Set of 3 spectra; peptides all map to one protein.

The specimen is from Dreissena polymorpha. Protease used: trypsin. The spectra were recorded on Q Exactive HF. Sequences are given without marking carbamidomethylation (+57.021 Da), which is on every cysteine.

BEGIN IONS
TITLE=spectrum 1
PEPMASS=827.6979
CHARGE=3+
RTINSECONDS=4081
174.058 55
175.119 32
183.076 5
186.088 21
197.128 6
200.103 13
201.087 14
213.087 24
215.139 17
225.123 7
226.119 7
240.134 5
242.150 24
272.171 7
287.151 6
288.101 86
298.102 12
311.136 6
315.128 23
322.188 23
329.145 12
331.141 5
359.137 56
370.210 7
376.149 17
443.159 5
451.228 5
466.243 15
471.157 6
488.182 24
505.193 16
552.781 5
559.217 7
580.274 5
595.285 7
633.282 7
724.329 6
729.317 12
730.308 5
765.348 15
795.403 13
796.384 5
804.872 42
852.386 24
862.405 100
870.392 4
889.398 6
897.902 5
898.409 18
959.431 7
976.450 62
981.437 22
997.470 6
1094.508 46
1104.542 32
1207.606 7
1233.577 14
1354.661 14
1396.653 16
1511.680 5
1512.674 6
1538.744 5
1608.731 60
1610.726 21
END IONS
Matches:
- (+42.01)-MNAEAQWPDYEKNPNAEEFR 99%
Fragment assignments:
862.405: y7
288.101: b2
976.450: y8
1608.731: y13
359.137: b3
174.058: b1
804.872: y13 2+
1104.542: y9
175.119: y1
213.087: int(PD)
488.182: b4
322.188: y2
315.128: int(NAE)
186.088: int(NA)
376.149: int(PDY)
1396.653: y11
505.193: int(PDYE)
765.348: y6
1233.577: y10
201.087: int(AE)
200.103: int(AQ)
329.145: int(EAQ)
226.119: y3 2+
959.431: y8-NH3
559.217: b5
889.398: y14-NH3 2+
1512.674: y12 isotope
471.157: b4-NH3
997.470: y16 2+
311.136: int(EAQ-H2O)
552.781: y9 2+
183.076: int(AE-H2O)
451.228: y3
1511.680: y12
897.902: y14 2+
580.274: y4
331.141: a3
Likely co-fragmented peptide: LQQLFNHTM(+15.99)FILEQEEYQR, charge 3, m/z 828.41; its peaks: b2 242.150, b3 370.210, y3 466.243, y4 595.285, y5 724.329, y6 852.386, y8 1094.508, y10 1354.661

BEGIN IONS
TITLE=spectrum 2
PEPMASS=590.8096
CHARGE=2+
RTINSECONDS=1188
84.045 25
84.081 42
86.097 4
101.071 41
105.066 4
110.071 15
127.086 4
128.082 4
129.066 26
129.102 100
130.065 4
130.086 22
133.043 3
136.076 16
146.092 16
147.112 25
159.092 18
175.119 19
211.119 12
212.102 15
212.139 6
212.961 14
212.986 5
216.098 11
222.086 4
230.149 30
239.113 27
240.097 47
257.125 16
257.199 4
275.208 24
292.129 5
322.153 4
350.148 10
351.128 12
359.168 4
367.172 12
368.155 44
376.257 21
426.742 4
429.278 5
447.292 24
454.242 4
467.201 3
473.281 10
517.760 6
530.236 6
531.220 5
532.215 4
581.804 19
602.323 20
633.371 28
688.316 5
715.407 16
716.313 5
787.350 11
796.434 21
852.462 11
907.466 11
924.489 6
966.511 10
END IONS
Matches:
- QQQYWATKK 99%
Fragment assignments:
129.102: y1-H2O
240.097: b2-NH3
368.155: b3-NH3
84.081: K-NH3 immonium
101.071: a1
230.149: int(TK)
633.371: y5
239.113: b2-H2O
84.045: Q-NH3 immonium
147.112: y1
275.208: y2
447.292: y4
130.086: y1-NH3
376.257: y3
796.434: y6
581.804: p-H2O 2+
159.092: W immonium
257.125: b2
136.076: Y immonium
367.172: b3-H2O
787.350: b6-H2O
907.466: y7-NH3
350.148: int(YW)
924.489: y7
212.139: int(TK-H2O)
530.236: b4-H2O
517.760: b8 2+
716.313: b5-H2O
292.129: int(QY)
531.220: b4-NH3
429.278: y4-H2O
359.168: int(WAT)
257.199: y2-H2O
322.153: int(YW-CO)
454.242: y7-NH3 2+

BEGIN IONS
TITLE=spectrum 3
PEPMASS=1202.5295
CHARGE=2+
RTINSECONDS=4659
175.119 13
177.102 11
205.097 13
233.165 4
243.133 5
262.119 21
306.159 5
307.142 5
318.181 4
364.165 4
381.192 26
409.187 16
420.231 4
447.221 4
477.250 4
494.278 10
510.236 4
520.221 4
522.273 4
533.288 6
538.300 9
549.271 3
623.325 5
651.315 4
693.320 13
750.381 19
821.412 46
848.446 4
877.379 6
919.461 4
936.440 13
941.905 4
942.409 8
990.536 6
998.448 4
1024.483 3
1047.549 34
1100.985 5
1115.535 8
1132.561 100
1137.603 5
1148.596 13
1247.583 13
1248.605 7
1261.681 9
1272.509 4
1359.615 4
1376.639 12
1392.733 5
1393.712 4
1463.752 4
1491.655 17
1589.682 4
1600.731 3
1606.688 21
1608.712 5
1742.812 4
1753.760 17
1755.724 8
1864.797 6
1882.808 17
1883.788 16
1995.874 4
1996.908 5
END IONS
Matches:
- GFGFIEFDDEDPVDKCNLMR 99%
Fragment assignments:
1132.561: y9
821.412: y6
381.192: a4
262.119: b3
1606.688: y13
1491.655: y12
1753.760: y14
1882.808: y15
409.187: b4
1247.583: y10
175.119: y1
936.440: y7
205.097: b2
693.320: y5
1376.639: y11
177.102: a2
494.278: a5
1115.535: y9-NH3
1864.797: y15-H2O
533.288: y4
877.379: y14 2+
243.133: int(IE)
306.159: y2
651.315: b6
1272.509: b11
522.273: b5
1995.874: y16
318.181: int(GFI)
1589.682: y13-NH3
998.448: y16 2+
941.905: y15 2+
1359.615: y11-NH3

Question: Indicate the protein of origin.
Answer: RRM domain-containing protein (DPMN_128758, A0A9D4H026).

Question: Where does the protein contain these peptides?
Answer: MNAEAQWPDYEKNPNAEEFR (1-20), QQQYWATKK (100-108), GFGFIEFDDEDPVDKCNLMR (164-183).

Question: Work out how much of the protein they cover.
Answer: 49 out of 279 residues (18%).